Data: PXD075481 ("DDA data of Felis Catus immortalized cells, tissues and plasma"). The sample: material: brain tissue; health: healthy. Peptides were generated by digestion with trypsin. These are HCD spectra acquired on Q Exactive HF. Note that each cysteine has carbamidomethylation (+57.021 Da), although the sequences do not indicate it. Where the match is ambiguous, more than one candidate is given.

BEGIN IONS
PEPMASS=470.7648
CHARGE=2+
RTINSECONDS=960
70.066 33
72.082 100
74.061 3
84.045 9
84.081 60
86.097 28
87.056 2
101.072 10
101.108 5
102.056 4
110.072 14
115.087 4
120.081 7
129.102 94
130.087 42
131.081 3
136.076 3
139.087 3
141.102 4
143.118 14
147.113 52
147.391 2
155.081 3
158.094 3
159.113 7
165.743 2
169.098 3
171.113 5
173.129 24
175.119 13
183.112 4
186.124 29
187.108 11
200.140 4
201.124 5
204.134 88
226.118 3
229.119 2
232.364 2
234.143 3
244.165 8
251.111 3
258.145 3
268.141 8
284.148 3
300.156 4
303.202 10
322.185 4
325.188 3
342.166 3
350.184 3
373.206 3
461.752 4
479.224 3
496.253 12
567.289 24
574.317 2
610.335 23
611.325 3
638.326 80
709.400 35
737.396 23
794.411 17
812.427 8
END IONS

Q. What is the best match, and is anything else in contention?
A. (pyro)-QRVEAAVGK, 0.99

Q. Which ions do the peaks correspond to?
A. y1 = 147.113, y2 = 204.134, y3 = 303.202, y6 = 574.317, b2 = 268.141, b4 = 496.253, b5 = 567.289, b5++ = 284.148, b6 = 638.326, b7 = 737.396, b8 = 794.411, y1-H2O = 129.102, y1-NH3 = 130.087, y2-H2O = 186.124, y2-NH3 = 187.108, b2-NH3 = 251.111, b3-NH3 = 350.184, b4-NH3 = 479.224, a1 = 84.045, a6 = 610.335, a7 = 709.400, internal-AV-CO = 143.118, internal-AV = 171.113, internal-VE-CO = 201.124, internal-VE = 229.119, internal-VEA = 300.156, imm. V = 72.082, imm. K-NH3 = 84.081, imm. Q = 101.072, imm. K = 101.108, imm. E = 102.056

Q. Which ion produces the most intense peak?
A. Ion imm. V is the peak at m/z 72.082: the immonium ion of valine.

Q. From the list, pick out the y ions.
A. y1, y2, y3 and y6.

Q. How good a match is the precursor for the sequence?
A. Against the calculated m/z of 470.7642, the error is +1.3 ppm.

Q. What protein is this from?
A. glutathione transferase (A0ABI7ZEY2), residues 233 to 241 (not unique: other genes encoding it, 2).